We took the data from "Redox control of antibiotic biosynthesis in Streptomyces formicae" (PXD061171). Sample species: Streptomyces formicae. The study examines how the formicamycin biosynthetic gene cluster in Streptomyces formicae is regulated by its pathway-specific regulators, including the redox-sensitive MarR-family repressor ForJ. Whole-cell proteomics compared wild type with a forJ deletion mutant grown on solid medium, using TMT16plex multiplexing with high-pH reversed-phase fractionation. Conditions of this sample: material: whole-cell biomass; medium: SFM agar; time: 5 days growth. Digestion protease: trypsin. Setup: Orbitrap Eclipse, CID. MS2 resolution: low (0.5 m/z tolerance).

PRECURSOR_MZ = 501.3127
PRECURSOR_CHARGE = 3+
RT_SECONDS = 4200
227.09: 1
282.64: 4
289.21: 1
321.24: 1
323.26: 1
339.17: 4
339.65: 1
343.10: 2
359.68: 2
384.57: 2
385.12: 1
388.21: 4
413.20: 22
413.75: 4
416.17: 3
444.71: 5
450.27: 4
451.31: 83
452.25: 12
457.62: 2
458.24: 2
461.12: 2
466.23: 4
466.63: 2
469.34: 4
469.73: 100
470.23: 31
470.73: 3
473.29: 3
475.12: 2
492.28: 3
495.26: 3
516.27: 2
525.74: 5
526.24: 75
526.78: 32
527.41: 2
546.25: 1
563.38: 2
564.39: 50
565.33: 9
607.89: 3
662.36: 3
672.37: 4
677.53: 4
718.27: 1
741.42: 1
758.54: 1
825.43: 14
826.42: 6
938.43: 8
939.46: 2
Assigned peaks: 469.73 -> b7^2+, 451.31 -> y1, 526.24 -> b8^2+, 564.39 -> y2, 413.20 -> b6^2+, 825.43 -> b6, 452.25 -> y1 iso1, 565.33 -> y2 iso1, 938.43 -> b7, 826.42 -> b6 iso1, 677.53 -> y3, 662.36 -> b5, 939.46 -> b7 iso1
Interpretation: (tmtpro)-AGATGYLLK(tmtpro)
Estimated confidence: 99%
Calculated mass: 1500.9161 Da | Error: +0.1 ppm | Share of listed intensity explained: 72% | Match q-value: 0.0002 | Observed mass: 1500.916 Da